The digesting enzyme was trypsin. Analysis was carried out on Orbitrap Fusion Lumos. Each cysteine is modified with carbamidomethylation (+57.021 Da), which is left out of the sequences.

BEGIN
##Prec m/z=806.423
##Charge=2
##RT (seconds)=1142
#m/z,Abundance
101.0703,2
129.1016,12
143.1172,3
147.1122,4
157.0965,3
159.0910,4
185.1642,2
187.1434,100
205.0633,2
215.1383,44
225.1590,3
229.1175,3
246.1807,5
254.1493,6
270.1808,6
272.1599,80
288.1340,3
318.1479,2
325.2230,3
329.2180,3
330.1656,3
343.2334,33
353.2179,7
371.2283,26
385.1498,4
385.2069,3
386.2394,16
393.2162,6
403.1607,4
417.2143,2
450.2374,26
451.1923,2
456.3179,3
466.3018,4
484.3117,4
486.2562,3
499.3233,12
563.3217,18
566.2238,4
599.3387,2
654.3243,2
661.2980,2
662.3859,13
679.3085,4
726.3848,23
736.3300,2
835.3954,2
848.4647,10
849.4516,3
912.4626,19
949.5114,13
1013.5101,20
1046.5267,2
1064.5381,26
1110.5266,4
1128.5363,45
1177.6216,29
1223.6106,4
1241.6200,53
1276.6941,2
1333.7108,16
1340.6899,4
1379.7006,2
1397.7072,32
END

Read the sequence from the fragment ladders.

Precursor m/z 806.423, charge 2+, neutral mass 1610.831 Da.

Reading from the C-terminal end, the y series starts at water plus a proton (19.018):
y1 147.1122: +128.0944 = K
y2 246.1807: +99.0685 = V
y3 393.2162: +147.0355 = M(+15.99)
y4 450.2374: +57.0212 = G
y5 563.3217: +113.0843 = L/I
y6 726.3848: +163.0631 = Y
y7 912.4626: +186.0778 = W
y8 1013.5101: +101.0475 = T
y9 1128.5363: +115.0262 = D
y10 1241.6200: +113.0837 = L/I
y11 1340.6899: +99.0699 = V
y12 1397.7072: +57.0173 = G
From the end of the y ladder to the whole peptide (MH+): 214.13 = a mass that would fit L/I + T

Take a proton (1.007) as the start and read the b series from the N-terminus:
b2 215.1383: +214.1310 = a mass that would fit L/I + T
b3 272.1599: +57.0216 = G
b4 371.2283: +99.0684 = V
b5 484.3117: +113.0834 = L/I
b6 599.3387: +115.0270 = D

From these steps alone: [214.1310]GVLDTWYLGM[Oxidation]VK. Leu and Ile weigh the same, so both are written L.

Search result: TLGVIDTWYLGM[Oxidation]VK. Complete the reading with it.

214.1310 = TL (calculated 214.132)
The peptide's calculated mass is 1610.838 Da.

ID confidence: almost certain, 99%
Ions assigned:
187.1434 a2
272.1599 b3
1241.6200 y10
1128.5363 y9
215.1383 b2
343.2334 a4
1397.7072 y12
1177.6216 y10-CH4SO
371.2283 b4
450.2374 y4
1064.5381 y9-CH4SO
726.3848 y6
1013.5101 y8
912.4626 y7
563.3217 y5
1333.7108 y12-CH4SO
386.2394 y4-CH4SO
949.5114 y8-CH4SO
662.3859 y6-CH4SO
129.1016 y1-H2O
499.3233 y5-CH4SO
848.4647 y7-CH4SO
353.2179 b4-H2O
393.2162 y3
270.1808 internal LGV
254.1493 b3-H2O
246.1807 y2
484.3117 b5
1340.6899 y11
147.1122 y1
1110.5266 y9-H2O
159.0910 W immonium
466.3018 b5-H2O
566.2238 internal DTWY
403.1607 internal DTW
385.1498 internal DTW-H2O
1223.6106 y10-H2O
229.1175 internal ID
288.1340 internal TW
157.0965 internal GV
330.1656 internal IDT
456.3179 a5
329.2180 y3-CH4SO
385.2069 internal GVID
318.1479 internal LGM[Oxidation]
1276.6941 y11-CH4SO
417.2143 internal LGM[Oxidation]V
1379.7006 y12-H2O
205.0633 internal GM[Oxidation]
599.3387 b6